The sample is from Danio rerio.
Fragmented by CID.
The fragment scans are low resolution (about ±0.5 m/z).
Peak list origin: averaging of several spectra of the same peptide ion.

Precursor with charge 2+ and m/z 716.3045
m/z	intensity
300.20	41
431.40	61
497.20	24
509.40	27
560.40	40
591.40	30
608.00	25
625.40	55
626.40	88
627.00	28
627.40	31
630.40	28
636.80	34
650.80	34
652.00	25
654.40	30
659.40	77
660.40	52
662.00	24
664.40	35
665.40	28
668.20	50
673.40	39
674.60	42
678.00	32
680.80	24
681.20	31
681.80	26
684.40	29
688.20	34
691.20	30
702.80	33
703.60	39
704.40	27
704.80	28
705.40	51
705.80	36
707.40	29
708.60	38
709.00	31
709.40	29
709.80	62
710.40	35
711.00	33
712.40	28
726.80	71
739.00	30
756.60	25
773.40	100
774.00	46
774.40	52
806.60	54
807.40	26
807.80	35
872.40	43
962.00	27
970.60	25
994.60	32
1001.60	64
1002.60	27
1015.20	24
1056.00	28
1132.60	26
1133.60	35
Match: TVVMEVM(+15.99)EEGEY
Assignment confidence: 99%
PTMs: oxidation on M7
Monoisotopic mass: 1430.5945 Da
Explained intensity: 29%
Order not fixed by the main ion series: T1-V3, E9-Y12
Assigned peaks: y6 at 773.40, y5 at 626.40, b6 at 659.40, y8 at 1001.60, b4 at 431.40, b7 at 806.60, y7 at 872.40, b3 at 300.20, b5 at 560.40, p-H2O²⁺ at 707.40, y8 13C at 1002.60, y9 at 1132.60, b7 13C at 807.40, y4 at 497.20